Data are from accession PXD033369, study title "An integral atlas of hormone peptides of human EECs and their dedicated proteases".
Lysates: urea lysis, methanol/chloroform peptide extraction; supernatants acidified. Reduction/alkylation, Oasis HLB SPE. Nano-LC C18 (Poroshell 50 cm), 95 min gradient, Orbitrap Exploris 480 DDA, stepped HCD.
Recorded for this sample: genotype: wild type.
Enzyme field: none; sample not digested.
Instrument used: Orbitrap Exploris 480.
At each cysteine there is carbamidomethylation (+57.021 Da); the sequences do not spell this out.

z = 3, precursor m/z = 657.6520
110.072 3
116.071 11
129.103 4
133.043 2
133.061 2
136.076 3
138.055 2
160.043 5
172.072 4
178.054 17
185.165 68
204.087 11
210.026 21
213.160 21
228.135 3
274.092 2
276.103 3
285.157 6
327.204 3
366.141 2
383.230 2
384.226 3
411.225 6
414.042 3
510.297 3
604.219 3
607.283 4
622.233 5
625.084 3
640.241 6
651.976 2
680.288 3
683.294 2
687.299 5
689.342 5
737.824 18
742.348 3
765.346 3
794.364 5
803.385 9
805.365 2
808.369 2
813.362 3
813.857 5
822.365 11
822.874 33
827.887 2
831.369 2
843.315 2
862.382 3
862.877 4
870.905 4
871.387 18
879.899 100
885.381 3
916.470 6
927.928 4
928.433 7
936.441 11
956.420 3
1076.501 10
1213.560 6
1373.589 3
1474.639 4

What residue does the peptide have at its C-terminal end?
Proline, symbol P.

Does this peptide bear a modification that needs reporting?
No, nothing to report.

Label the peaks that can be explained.
116.07 y1 +P | 276.10 y2 +C | 689.34 y6 | 803.39 y7 +N | 916.47 y8 +I | 1076.50 y9 +C | 1213.56 y10 +H | 607.28 y10++ | 1373.59 y11 +C | 687.30 y11++ | 1474.64 y12 +T | 737.82 y12++ | 794.36 y13++ +I | 822.87 y14++ +G | 879.90 y15++ +N | 936.44 y16++ +I | 213.16 b2 +VI | 327.20 b3 +N | 384.23 b4 +G | 871.39 y15-NH3++ | 927.93 y16-NH3++ | 185.17 a2 | 651.98 parent-NH3+++ | 172.07 int NG | 228.14 int IN | 285.16 int ING | 110.07 imm H | 133.04 imm C(cam) | 928.43 y16-NH3++ 13C

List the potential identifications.
VINGITCHCINGRLSCP
Assignment confidence: 99%

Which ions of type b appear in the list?
b2, b3 and b4.